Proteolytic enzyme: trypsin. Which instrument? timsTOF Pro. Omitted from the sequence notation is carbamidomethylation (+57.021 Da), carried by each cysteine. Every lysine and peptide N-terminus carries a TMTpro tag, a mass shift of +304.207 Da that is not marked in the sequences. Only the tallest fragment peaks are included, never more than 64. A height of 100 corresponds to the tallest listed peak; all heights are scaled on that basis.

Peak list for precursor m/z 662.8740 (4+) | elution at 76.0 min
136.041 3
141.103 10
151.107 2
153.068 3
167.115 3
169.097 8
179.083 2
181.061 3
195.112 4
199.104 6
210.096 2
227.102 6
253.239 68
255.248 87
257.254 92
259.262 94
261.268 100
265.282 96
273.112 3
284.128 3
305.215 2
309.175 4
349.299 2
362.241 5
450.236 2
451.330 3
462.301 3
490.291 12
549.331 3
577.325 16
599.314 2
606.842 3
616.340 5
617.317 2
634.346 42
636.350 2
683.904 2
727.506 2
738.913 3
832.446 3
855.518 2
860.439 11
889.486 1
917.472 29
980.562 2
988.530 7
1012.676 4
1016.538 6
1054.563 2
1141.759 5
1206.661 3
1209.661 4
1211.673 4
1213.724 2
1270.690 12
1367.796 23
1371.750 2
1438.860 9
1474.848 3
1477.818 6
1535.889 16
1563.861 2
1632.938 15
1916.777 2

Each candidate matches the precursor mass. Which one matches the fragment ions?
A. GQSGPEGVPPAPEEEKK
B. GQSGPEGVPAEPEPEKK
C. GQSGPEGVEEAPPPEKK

Answer: A
b and y ions that find a matching peak: 12 for A, 10 for B and 9 for C.

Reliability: 99%
Interpreted peaks: b(4) at 634.346, b(7) at 917.472, y(6) at 1367.796, y(8) at 1535.889, b(3) at 577.325, y(9) at 1632.938, b(2) at 490.291, b(6) at 860.439, y(7) at 1438.860, a(8) at 988.530, b(8) at 1016.538, b(1) at 362.241, b(4)-18 at 616.340, y(3) at 1012.676, a(3) at 549.331, a(6) at 832.446, a(2) at 462.301, b(4)-17 at 617.317, cleaved tag at 305.215